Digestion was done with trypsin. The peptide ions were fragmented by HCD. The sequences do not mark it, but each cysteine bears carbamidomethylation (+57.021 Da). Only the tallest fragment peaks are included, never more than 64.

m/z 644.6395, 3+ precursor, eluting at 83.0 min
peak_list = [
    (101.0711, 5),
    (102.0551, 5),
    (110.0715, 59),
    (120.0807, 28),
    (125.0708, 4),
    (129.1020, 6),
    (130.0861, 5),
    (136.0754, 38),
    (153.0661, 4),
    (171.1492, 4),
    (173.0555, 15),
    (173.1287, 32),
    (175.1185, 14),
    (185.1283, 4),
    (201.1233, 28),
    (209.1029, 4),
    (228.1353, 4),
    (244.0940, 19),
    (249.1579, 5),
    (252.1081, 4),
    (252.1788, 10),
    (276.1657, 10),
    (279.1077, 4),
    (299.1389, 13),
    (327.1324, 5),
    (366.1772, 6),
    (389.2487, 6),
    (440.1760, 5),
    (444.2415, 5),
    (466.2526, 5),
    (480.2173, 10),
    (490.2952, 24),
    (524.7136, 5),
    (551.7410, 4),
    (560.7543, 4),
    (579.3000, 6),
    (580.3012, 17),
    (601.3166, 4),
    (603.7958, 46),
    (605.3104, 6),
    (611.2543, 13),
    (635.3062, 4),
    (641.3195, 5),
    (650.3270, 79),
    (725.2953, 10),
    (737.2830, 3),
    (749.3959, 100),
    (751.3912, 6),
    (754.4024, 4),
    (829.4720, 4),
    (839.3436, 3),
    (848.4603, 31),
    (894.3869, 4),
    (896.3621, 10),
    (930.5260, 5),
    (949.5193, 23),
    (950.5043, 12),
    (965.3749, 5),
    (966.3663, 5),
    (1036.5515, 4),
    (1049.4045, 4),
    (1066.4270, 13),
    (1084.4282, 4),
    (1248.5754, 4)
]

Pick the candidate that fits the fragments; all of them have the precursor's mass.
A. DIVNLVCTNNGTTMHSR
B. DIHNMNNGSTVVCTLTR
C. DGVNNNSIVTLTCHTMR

B
In terms of matched b and y ions, the counts are 1 for A, 16 for B and 2 for C.

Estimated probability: 0.99
Peak labels: 110.0715 imm(H); 175.1185 y1; 201.1233 a2; 252.1081 internal HN; 276.1657 y2; 366.1772 b3; 389.2487 y3; 440.1760 b8-NH3^2+; 466.2526 y8-H2O^2+; 480.2173 b4; 490.2952 y4; 611.2543 b5; 650.3270 y5; 725.2953 b6; 749.3959 y6; 839.3436 b7; 848.4603 y7; 896.3621 b8; 949.5193 y8; 965.3749 b9-H2O; 966.3663 b9-NH3; 1036.5515 y9; 1066.4270 b10-H2O; 1084.4282 b10